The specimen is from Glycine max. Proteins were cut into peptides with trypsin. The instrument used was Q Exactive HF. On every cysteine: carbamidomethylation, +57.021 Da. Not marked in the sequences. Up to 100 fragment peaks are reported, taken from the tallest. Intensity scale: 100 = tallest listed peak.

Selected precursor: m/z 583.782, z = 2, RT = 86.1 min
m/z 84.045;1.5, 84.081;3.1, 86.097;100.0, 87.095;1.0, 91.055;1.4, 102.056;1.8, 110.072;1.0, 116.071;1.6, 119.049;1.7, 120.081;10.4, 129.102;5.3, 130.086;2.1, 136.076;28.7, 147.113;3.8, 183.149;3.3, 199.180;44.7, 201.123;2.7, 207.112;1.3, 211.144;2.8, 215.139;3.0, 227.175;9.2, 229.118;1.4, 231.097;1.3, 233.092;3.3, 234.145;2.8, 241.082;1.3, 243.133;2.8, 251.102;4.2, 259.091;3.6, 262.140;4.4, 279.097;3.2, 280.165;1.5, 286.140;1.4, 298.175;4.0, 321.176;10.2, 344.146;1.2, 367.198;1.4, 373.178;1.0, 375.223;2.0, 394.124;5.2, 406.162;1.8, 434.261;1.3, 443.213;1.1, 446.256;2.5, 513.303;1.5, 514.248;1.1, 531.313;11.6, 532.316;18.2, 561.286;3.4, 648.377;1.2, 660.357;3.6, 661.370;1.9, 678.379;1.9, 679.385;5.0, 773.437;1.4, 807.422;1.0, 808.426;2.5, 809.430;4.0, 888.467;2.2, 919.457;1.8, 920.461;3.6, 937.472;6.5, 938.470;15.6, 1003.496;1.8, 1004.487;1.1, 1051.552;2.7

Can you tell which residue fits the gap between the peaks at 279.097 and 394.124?
Subtraction gives 115.027, which matches the residue mass of aspartate (D) (115.027).

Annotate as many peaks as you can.
147.113 (y1 +K) | 262.140 (y2 +D) | 375.223 (y3 +I) | 446.256 (y4 +A) | 561.286 (y5 +D) | 660.357 (y6 +V) | 773.437 (y7 +L) | 888.467 (y8 +D) | 1003.496 (y9 +D) | 279.097 (b2 +YD) | 394.124 (b3 +D) | 129.102 (y1-H2O) | 130.086 (y1-NH3) | 251.102 (a2) | 201.123 (int. DL-CO) | 229.118 (int. DL) | 286.140 (int. VDA) | 344.146 (int. DDL) | 443.213 (int. DDLV) | 84.081 (imm(K-NH3)) | 86.097 (imm(L/I)) | 136.076 (imm(Y))

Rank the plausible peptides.
YDDLVDAIDK
Confidence: very strong, 99%

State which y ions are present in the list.
y1, y2, y3, y4, y5, y6, y7, y8 and y9.

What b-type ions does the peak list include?
b2 and b3.

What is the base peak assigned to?
The ion at m/z 86.097 is imm(L/I), corresponding to the immonium ion of leucine or isoleucine.

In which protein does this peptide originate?
Thioredoxin domain-containing protein (GLYMA_09G249200, A0A0R0ID39), residues 168 to 177 (not unique: other genes encoding it, 2).